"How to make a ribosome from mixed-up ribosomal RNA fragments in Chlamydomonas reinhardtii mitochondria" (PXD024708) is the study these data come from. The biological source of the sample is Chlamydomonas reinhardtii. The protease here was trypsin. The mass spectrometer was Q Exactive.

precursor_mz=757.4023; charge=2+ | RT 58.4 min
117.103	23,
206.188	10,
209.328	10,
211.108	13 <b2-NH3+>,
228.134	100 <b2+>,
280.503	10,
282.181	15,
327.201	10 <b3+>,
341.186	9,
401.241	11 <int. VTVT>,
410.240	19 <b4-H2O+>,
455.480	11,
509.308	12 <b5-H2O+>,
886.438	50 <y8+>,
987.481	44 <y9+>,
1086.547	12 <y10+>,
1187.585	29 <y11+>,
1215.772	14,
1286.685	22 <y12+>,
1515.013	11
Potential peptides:
1) VQVTVTPEAAQSQR (probable)
Mods: none
Formula: C63H108N20O23
Calculated mass: 1512.7896 Da
Bonds covered: 5 of 13
From protein: Uncharacterized protein (CHLRE_03g148300v5, A0A2K3DVI2)
Protein positions: 601-614
Species: Chlamydomonas reinhardtii